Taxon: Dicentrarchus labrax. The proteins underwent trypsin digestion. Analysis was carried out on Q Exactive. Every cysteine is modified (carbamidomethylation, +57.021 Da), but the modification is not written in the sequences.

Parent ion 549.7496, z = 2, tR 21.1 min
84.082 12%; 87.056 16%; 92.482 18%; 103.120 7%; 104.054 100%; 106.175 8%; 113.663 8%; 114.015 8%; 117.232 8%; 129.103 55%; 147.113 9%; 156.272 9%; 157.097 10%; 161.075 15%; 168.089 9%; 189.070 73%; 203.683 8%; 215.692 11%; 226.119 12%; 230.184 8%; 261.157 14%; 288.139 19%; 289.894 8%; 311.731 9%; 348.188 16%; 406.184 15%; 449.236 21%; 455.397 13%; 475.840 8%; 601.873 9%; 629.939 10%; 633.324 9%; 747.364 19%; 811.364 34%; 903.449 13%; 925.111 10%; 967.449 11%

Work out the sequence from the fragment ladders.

The 2+ precursor ion, m/z 549.7496, has neutral mass 1097.485 Da.

Start at 19.018 (water plus a proton) and follow the y series from the C-terminus:
y1 147.113: +128.095 = K
y2 261.157: +114.044 = N
y3 348.188: +87.031 = S
y4 449.236: +101.048 = T
y(n) 811.364: +362.128 = unidentified residues
y(n) 967.449: +156.085 = a gap consistent with R, or G + V
MH+ minus the last y ion: 131.04 = M

We read the b series from the N-terminus, starting from a proton (1.007):
b2 189.070: +188.063 = a gap consistent with G + M, or S + T
b3 288.139: +99.069 = V

From b 189.070, y 967.449 and the neutral mass: 57.02 = G

Partial sequence: MGV<gap 362.128>TSNK.

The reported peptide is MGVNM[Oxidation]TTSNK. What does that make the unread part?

362.128 Da is NM[Oxidation]T, whose residues add up to 362.126.
The whole peptide comes to 1097.485 Da, against 1097.485 measured.

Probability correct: 99%
Fragment annotation:
84.082: imm(K-NH3)
87.056: imm(N)
104.054: imm(M)
129.103: y1-H2O
147.113: y1
157.097: internal-GV
161.075: a2
189.070: b2
261.157: y2
288.139: b3
348.188: y3
406.184: y7++
449.236: y4
633.324: y6-CH4SO
747.364: y7-CH4SO
811.364: y7
903.449: y9-CH4SO
967.449: y9